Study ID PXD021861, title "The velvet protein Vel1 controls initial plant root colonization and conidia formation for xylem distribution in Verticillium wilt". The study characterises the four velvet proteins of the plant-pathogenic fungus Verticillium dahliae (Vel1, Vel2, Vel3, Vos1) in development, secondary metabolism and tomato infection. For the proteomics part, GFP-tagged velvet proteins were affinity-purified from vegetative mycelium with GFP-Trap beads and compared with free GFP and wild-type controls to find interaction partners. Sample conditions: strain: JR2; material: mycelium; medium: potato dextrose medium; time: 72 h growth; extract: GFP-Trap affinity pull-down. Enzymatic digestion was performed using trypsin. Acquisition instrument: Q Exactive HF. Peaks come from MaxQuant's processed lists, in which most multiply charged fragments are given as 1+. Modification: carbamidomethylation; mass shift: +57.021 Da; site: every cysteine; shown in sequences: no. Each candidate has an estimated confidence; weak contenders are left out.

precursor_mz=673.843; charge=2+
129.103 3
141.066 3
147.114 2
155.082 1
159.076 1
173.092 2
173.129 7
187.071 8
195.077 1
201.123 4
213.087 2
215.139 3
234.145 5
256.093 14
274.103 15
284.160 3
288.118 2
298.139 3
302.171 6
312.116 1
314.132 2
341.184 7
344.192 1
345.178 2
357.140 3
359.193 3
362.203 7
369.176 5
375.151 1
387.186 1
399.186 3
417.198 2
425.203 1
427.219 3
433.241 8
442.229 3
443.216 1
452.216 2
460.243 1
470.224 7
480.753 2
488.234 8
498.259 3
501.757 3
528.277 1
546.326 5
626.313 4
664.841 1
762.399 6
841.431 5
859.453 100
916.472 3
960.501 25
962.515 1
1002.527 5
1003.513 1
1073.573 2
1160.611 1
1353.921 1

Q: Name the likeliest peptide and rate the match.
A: ADSLTPSELAQSK [confident, 99%]

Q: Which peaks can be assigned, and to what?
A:
147.114 → y1+
234.145 → y2+
362.203 → y3+
433.241 → y4+
546.326 → y5+
762.399 → y7+
859.453 → y8+
960.501 → y9+
480.753 → y9++
1073.573 → y10+
1160.611 → y11+
187.071 → b2+
274.103 → b3+
387.186 → b4+
488.234 → b5+
129.103 → y1-H2O+
344.192 → y3-H2O+
345.178 → y3-NH3+
841.431 → y8-H2O+
256.093 → b3-H2O+
369.176 → b4-H2O+
470.224 → b5-H2O+
159.076 → a2+
359.193 → a4+
460.243 → a5+
664.841 → precursor-H2O++
173.129 → internal SL-CO
201.123 → internal SL
215.139 → internal LT
284.160 → internal SLT-H2O
302.171 → internal SLT
314.132 → internal PSE
417.198 → internal DSLT
427.219 → internal PSEL
442.229 → internal ELAQ
498.259 → internal PSELA
626.313 → internal PSELAQ

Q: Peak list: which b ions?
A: b2, b3, b4 and b5.

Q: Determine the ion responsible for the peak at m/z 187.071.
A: m/z 187.071 is due to b2+, that is, the first 2 residues (AD), charge 1+.